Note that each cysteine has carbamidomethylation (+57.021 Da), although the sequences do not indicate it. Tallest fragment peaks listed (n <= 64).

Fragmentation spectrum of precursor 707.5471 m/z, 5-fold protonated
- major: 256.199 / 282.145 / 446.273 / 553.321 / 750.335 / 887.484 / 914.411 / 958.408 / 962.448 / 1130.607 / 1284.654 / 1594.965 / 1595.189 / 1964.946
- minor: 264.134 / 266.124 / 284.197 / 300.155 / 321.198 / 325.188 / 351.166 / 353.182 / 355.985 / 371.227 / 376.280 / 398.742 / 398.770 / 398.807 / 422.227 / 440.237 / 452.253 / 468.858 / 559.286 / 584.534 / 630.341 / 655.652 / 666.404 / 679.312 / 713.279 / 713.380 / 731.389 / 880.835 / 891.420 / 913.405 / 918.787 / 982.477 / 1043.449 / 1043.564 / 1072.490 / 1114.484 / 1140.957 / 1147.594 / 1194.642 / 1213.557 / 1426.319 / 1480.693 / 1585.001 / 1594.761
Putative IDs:
#1 GSLDDQNIDLSPTTIGNEEIHHQSEHLIQHR, probability 0.60
Peaks accounted for:
y3-H2O: 422.227
y3: 440.237
y4: 553.321
y5: 666.404
b7-NH3: 713.279
b9: 958.408
y16²⁺: 982.477
y9: 1147.594
y10: 1284.654

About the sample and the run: Species: Schistosoma mansoni. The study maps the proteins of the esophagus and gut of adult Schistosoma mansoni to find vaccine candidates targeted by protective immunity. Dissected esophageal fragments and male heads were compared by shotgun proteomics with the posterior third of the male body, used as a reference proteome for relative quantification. The sample: material: esophageal fragment; time: adult, 45 days after mouse infection. enzyme=trypsin.